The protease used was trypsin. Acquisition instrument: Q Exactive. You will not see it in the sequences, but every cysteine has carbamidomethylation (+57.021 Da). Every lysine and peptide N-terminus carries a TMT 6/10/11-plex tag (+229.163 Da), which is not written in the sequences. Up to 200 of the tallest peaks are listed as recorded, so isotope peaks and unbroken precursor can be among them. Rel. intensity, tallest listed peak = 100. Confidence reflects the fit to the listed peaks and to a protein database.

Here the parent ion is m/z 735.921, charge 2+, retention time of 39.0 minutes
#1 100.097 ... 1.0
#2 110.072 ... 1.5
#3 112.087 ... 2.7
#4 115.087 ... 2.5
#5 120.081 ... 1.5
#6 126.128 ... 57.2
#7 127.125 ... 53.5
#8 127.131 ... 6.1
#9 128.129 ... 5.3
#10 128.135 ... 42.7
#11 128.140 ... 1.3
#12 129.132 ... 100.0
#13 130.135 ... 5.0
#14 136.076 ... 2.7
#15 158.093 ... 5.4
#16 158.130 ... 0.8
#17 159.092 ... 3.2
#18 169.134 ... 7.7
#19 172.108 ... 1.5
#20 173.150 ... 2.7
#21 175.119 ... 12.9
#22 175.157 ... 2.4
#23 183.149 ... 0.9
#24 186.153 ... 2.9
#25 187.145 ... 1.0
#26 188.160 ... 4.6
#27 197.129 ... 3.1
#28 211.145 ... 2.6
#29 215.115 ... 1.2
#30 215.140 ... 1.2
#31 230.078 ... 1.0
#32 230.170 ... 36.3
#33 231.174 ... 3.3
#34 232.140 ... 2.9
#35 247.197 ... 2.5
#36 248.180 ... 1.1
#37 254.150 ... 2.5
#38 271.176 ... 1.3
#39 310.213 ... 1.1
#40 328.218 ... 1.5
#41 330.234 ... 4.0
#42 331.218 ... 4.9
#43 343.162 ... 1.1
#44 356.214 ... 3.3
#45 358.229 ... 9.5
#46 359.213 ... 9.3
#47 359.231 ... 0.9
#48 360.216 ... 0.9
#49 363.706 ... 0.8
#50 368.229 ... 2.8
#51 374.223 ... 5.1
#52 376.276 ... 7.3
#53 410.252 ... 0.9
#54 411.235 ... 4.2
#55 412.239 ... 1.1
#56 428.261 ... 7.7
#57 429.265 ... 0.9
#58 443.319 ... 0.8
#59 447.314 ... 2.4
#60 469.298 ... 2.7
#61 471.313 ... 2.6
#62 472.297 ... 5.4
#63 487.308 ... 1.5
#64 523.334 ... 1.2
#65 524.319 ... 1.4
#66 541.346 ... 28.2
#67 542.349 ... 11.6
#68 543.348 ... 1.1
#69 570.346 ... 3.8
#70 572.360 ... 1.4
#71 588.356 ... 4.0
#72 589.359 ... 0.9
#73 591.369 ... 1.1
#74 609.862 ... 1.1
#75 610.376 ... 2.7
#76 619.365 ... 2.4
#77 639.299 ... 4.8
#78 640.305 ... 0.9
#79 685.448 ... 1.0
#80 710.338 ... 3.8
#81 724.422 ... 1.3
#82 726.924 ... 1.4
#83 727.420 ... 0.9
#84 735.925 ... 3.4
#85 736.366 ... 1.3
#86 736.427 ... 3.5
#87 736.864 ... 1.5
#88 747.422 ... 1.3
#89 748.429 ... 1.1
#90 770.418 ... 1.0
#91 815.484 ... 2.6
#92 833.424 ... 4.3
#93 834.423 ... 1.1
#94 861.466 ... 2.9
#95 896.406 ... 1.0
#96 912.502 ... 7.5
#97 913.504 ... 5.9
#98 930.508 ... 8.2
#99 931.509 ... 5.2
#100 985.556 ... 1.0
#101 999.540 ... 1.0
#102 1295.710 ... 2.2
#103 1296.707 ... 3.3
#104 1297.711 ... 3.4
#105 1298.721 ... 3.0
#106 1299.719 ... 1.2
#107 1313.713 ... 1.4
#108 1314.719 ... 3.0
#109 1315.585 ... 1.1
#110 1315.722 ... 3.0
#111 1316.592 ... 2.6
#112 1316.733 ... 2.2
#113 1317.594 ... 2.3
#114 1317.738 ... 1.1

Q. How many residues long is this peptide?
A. 8 amino acid residues.

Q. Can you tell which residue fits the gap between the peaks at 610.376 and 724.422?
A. The difference is 114.046, which corresponds to asparagine (N), residue mass 114.043.

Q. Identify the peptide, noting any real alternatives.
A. ELFQNYAK
How sure: high

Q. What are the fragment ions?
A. y1 376.276, y2 447.314, y3 610.376, y4 724.422, y6 999.540, b1 359.213, b2 472.297, b3 619.365, b4 747.422, b5 861.466, a1 331.218, a3 591.369, precursor^2 735.925, immonium F 120.081, immonium Y 136.076, whole tag 230.170, reporter 126.128, reporter 127.125, reporter 127.131, reporter 128.129, reporter 128.135, reporter 128.140, reporter 129.132, reporter 130.135, whole tag iso1 231.174, b1 iso1 360.216, precursor^2 iso1 736.427, b4 iso1 748.429

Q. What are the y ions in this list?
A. y1, y2, y3, y4 and y6.